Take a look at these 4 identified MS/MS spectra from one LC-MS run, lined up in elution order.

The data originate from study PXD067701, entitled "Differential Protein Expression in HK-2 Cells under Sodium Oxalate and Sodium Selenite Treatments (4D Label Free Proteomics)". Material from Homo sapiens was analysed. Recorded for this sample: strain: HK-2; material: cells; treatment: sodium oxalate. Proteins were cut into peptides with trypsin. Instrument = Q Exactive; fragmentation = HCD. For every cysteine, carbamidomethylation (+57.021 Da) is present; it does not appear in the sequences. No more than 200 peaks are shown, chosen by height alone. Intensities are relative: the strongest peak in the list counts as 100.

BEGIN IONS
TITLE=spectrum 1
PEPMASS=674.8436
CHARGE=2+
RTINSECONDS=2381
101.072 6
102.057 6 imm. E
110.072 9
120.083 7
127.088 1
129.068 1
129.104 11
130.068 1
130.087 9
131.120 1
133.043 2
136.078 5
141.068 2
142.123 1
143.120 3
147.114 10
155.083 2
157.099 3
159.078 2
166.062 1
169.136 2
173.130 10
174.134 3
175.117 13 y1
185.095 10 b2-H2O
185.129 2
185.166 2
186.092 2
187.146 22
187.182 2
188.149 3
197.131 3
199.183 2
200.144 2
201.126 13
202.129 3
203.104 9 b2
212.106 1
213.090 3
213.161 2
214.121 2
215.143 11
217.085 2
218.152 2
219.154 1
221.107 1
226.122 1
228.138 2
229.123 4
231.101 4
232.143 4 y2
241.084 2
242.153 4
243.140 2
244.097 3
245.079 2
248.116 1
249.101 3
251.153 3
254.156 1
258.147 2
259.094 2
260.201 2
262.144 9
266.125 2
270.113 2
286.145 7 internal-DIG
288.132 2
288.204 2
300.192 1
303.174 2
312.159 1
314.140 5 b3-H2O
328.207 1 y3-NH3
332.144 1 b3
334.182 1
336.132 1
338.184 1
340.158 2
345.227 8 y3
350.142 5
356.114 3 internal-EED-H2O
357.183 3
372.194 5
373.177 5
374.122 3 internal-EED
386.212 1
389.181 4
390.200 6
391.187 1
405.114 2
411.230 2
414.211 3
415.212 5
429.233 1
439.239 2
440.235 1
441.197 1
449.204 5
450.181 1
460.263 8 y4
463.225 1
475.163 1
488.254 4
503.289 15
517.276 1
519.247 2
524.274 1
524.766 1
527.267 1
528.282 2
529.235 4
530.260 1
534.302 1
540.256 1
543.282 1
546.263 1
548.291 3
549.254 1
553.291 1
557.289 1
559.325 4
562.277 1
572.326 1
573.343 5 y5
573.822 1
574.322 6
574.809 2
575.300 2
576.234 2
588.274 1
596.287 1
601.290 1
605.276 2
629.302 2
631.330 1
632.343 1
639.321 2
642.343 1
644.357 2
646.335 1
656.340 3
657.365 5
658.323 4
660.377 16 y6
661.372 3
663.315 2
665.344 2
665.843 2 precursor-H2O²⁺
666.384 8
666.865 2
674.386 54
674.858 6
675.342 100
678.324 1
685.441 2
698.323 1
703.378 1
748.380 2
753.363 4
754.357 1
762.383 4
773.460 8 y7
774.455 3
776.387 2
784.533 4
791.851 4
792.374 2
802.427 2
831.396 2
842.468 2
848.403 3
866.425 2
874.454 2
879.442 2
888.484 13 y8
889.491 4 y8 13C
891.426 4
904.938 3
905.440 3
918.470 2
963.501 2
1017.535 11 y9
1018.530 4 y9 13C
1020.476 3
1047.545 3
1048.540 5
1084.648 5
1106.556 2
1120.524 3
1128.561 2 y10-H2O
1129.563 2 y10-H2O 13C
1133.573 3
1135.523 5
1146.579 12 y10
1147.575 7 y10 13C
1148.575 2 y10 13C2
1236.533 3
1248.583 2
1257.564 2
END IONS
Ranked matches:
1. TTEEDLSIDIGR (confidence 0.99)
Modified residues: none; Calculated mass: 1347.6518 Da; Precursor mass error: +15.5 ppm; Backbone bonds with an ion: 10 of 11; Measured neutral mass: 1347.673 Da

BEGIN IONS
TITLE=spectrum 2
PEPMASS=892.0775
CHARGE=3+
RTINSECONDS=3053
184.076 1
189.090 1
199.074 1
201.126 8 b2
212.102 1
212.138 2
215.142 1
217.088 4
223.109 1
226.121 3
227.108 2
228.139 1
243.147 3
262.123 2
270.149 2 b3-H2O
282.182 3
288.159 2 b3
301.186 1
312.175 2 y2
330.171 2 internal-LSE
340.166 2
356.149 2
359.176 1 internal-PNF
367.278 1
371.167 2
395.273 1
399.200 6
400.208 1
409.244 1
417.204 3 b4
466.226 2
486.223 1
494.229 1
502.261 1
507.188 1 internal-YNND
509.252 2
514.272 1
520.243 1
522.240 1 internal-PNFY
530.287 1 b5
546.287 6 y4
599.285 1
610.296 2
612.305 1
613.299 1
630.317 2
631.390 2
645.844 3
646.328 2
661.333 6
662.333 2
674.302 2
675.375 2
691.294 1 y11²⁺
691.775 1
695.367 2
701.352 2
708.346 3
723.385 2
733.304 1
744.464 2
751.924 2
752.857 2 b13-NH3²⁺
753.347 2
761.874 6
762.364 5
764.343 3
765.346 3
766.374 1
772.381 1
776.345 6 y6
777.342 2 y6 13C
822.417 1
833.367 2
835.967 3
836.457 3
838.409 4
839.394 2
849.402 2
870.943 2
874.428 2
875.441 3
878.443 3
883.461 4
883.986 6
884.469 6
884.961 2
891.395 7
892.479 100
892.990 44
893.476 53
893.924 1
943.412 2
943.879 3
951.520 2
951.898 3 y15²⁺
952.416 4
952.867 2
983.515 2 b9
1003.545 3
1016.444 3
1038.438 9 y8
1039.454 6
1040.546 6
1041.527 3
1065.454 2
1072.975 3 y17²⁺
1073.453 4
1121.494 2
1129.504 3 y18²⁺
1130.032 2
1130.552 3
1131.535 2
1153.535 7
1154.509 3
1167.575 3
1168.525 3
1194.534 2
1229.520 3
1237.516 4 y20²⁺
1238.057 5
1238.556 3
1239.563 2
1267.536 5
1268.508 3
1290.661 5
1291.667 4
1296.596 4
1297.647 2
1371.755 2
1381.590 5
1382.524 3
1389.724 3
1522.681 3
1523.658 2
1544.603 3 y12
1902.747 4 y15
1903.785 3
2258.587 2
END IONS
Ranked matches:
1. SLSEINKPNFYNNDFDDDFSHR (confidence 0.99)
Modified residues: none; Calculated mass: 2673.1732 Da; Precursor mass error: +14.0 ppm; Backbone bonds with an ion: 12 of 21; Measured neutral mass: 2673.211 Da

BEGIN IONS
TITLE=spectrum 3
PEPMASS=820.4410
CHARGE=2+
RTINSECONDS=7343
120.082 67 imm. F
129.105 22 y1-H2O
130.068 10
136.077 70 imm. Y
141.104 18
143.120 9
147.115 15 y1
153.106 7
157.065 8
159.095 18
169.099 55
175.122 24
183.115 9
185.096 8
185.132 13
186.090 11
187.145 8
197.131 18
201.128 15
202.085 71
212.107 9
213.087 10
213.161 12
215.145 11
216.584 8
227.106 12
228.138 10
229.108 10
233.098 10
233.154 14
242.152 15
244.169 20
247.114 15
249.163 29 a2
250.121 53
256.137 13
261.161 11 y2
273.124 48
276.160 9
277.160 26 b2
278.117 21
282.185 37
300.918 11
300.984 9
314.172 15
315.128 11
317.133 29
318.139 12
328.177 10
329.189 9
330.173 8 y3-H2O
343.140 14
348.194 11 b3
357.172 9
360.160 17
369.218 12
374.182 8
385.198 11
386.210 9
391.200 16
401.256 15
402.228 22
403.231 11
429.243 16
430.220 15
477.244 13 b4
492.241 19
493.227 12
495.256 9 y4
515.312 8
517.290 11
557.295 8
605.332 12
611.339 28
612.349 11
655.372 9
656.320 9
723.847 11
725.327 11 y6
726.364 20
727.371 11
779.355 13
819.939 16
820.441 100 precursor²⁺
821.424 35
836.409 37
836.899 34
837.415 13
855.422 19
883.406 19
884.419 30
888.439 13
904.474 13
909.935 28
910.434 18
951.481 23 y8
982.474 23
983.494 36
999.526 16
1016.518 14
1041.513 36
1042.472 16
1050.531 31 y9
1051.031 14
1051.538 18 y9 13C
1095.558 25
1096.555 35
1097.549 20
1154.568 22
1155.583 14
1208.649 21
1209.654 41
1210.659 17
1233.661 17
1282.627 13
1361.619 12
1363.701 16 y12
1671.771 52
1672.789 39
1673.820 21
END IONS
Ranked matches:
1. YLAEIVLIDDFSNK (confidence 0.98)
Modified residues: none; Calculated mass: 1638.8505 Da; Precursor mass error: +10.3 ppm; Backbone bonds with an ion: 9 of 13; Measured neutral mass: 1638.867 Da
Likely also present: GAMGIILVYDITDEK (2+, m/z 819.44): y7 883.406, y8 982.474, y9 1095.558, y10 1208.649

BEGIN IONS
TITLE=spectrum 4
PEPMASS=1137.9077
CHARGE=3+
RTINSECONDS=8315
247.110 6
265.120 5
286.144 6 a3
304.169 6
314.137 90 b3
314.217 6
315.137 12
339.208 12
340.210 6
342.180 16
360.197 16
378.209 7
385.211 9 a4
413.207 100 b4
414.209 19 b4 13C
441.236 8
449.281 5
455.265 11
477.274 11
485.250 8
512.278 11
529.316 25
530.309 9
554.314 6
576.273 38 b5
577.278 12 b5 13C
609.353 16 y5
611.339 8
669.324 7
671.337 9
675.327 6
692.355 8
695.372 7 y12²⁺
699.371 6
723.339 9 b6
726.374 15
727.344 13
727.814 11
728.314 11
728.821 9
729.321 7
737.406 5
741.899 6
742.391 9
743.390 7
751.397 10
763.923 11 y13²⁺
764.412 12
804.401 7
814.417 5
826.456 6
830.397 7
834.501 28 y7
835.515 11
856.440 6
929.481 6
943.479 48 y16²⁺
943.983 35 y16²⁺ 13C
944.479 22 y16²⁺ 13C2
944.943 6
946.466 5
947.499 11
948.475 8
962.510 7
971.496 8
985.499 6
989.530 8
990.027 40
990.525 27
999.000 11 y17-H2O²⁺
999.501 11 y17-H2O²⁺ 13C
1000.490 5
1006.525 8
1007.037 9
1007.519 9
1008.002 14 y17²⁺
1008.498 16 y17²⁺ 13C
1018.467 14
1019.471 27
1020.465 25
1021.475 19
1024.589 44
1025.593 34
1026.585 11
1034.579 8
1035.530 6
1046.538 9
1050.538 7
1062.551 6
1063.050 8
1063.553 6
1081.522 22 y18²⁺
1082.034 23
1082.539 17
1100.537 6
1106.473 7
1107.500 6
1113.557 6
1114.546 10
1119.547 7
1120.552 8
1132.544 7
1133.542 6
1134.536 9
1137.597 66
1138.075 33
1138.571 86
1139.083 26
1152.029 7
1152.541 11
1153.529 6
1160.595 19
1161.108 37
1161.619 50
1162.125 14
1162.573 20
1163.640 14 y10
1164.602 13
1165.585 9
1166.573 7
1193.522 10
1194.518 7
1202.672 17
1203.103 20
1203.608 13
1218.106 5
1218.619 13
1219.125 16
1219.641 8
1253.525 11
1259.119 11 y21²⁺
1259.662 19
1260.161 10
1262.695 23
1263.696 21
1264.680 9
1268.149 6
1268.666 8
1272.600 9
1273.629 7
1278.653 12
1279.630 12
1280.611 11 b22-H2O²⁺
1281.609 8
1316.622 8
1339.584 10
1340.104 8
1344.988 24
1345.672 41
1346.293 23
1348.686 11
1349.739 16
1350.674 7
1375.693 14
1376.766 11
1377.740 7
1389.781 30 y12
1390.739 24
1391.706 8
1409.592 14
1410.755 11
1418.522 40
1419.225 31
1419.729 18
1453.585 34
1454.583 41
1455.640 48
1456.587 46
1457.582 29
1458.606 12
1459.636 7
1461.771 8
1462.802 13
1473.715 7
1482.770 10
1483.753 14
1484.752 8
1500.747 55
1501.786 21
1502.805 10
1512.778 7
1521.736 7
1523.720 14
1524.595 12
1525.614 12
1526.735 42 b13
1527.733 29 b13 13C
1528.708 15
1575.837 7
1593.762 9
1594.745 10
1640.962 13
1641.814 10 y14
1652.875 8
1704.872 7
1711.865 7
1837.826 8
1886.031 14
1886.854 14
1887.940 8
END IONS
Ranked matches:
1. [Acetyl]-AAEVYFGDLELFEPFDHPEESIPKPVHTR (confidence 0.90)
Modified residues: acetylation on the N-terminus; Calculated mass: 3410.6459 Da; Precursor mass error: +16.2 ppm; Backbone bonds with an ion: 14 of 28; Measured neutral mass: 3410.701 Da